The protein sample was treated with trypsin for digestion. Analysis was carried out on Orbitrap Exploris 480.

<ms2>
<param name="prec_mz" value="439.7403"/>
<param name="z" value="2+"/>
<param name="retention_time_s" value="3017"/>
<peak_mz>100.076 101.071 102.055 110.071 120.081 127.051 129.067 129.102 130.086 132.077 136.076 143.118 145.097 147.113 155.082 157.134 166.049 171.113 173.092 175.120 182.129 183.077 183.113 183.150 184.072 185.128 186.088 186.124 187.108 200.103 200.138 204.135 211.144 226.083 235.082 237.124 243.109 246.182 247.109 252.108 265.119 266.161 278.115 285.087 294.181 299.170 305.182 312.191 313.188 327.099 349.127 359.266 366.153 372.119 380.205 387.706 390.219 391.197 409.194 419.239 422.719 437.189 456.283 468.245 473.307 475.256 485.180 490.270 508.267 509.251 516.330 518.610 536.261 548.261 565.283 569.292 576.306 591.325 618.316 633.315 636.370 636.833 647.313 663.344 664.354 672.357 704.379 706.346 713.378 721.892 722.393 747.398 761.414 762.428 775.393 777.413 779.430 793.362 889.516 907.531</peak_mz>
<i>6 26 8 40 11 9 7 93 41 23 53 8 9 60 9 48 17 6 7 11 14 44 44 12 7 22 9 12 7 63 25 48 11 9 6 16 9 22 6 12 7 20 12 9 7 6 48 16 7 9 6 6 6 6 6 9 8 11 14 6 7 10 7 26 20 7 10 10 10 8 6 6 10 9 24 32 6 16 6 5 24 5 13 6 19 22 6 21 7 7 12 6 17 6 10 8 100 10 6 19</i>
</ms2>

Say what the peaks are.
101.071 imm. Q | 129.102 y1-H2O | 130.086 y1-NH3 | 136.076 imm. Y | 147.113 y1 | 226.083 b2-NH3 | 243.109 b2 | 246.182 y2 | 359.266 y3 | 456.283 y4-NH3 | 473.307 y4 | 636.370 y5 | 747.398 y6-NH3

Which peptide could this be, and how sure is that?
1) NQYNIVK (strong)
Another precursor seems to contribute: IAQVANNHKPLTYTGK, 4+, precursor 439.49. Ions: 185.128 b2 | 204.135 y2 | 305.182 y3 | 313.188 b3 | 468.245 y4 | 569.292 y5 | 779.430 y7 | 907.531 y8